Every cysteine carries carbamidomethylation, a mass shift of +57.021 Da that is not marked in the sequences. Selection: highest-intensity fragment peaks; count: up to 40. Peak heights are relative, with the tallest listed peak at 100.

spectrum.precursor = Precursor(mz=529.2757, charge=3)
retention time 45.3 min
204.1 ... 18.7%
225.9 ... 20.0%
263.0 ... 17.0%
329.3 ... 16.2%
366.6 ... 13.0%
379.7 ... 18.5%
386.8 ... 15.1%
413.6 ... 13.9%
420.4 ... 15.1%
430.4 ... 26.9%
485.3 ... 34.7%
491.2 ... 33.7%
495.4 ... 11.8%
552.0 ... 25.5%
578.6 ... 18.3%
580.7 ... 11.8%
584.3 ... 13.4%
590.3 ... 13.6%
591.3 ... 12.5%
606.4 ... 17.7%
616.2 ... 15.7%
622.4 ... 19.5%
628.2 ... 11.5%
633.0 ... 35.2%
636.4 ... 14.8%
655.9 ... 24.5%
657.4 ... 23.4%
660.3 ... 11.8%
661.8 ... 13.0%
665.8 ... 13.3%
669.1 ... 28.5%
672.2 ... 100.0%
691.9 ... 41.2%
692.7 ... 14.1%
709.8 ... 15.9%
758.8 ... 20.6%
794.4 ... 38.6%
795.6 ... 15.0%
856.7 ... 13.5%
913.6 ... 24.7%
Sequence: DKALEQEDKVPEGK
Confidence: 90%
Other contenders: nothing close
Modifications: none; Chemical formula: C67H112N18O26; Calculated mass: 1584.7995 Da; Share of listed intensity explained: 34%; Bonds covered: 7 of 13; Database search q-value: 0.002; From protein: Microtubule associated protein 1A (MAP1A, A0A3Q1M9Z4); Position in protein: 1793-1806; Taxon: Bos taurus; Precursor neutral mass: 1584.805 Da
Annotation: 204.1 -> y2+, 430.4 -> y4+, 657.4 -> y6+, 329.3 -> y6++, 386.8 -> y7++, 636.4 -> y11++, 672.2 -> y12++, 491.2 -> y13+++, 691.9 -> b12++

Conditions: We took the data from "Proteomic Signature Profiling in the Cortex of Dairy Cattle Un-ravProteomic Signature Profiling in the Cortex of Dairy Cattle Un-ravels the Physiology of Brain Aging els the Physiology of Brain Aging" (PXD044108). This one is from Bos taurus. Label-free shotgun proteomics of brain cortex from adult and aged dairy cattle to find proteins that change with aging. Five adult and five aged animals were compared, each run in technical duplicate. Sample conditions: material: brain cortex; health: healthy; treatment: adult (7-12 years). Digest: trypsin. Fragmentation was carried out by CID, with LTQ Orbitrap as the instrument. Expect fragment mass errors of up to 0.5 m/z.